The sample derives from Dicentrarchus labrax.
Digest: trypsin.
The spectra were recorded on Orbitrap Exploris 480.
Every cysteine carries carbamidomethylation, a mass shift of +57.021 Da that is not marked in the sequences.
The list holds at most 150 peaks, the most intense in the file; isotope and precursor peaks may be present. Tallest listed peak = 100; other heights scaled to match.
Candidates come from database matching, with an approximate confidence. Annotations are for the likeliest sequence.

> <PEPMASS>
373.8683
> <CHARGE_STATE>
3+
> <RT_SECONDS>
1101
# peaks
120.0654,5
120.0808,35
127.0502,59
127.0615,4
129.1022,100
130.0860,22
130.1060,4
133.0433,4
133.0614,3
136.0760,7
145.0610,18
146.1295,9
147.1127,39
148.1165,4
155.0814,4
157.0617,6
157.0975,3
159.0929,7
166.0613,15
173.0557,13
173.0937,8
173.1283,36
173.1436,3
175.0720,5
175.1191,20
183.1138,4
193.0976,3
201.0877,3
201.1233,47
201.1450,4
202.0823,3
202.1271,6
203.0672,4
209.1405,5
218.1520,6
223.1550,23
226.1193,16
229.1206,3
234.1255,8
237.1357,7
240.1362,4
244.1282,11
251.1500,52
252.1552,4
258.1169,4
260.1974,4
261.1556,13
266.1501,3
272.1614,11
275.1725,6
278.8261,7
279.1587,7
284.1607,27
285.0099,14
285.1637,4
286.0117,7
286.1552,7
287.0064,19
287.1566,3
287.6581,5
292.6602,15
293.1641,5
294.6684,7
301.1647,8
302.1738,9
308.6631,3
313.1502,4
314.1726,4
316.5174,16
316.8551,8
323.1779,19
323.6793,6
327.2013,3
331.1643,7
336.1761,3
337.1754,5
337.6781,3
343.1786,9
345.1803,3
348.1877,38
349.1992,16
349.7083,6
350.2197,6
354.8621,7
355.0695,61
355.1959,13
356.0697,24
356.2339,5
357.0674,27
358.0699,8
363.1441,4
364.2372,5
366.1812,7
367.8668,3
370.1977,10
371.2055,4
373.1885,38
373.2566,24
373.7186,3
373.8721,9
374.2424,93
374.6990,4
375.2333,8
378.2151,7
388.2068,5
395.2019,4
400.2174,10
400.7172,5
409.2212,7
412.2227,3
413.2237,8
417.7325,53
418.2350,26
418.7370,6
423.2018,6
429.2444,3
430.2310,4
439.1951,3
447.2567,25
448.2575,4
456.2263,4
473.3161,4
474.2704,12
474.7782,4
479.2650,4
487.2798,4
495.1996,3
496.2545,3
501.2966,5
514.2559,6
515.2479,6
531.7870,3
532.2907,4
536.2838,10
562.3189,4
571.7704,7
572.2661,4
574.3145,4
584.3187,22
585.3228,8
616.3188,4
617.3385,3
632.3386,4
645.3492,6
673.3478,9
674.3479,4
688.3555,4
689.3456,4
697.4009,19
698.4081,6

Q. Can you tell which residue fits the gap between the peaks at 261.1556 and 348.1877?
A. The residue mass of serine (S) is 87.0320, which matches the gap of 87.0321.

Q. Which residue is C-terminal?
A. Lysine, K.

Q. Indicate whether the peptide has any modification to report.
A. No, none.

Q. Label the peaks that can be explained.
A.
| m/z | ion |
|---|---|
| 129.1022 | y1-H2O |
| 130.0860 | y1-NH3 |
| 130.1060 | y1-H2O 13C |
| 145.0610 | a2 |
| 147.1127 | y1 |
| 148.1165 | y1 13C |
| 173.0557 | b2 |
| 244.1282 | y2-NH3 |
| 261.1556 | y2 |
| 278.8261 | y7³⁺ |
| 279.1587 | y7³⁺ 13C |
| 292.6602 | y5²⁺ |
| 293.1641 | y5²⁺ 13C |
| 316.5174 | y8³⁺ |
| 316.8551 | y8³⁺ 13C |
| 331.1643 | y3-NH3 |
| 337.1754 | b6²⁺ |
| 337.6781 | b6²⁺ 13C |
| 348.1877 | y3 |
| 349.1992 | y6²⁺ |
| 350.2197 | int(LHV) |
| 354.8621 | y9³⁺ |
| 364.2372 | int(IHL) |
| 367.8668 | parent-H2O³⁺ |
| 388.2068 | int(HLH) |
| 395.2019 | a4 |
| 409.2212 | y7-NH3²⁺ |
| 417.7325 | y7²⁺ |
| 418.2350 | y7²⁺ 13C |
| 418.7370 | y7²⁺ 13C2 |
| 423.2018 | b4 |
| 429.2444 | y4-H2O |
| 430.2310 | b8²⁺ |
| 447.2567 | y4 |
| 448.2575 | y4 13C |
| 474.2704 | y8²⁺ |
| 479.2650 | int(DIHL) |
| 487.2798 | int(HLHV) |
| 501.2966 | int(IHLH) |
| 531.7870 | y9²⁺ |
| 532.2907 | y9²⁺ 13C |
| 536.2838 | b5 |
| 584.3187 | y5 |
| 585.3228 | y5 13C |
| 645.3492 | a6 |
| 673.3478 | b6 |
| 674.3479 | b6 13C |
| 697.4009 | y6 |
| 698.4081 | y6 13C |

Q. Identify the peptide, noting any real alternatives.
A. GDIHLHVSNK (confidence 0.99)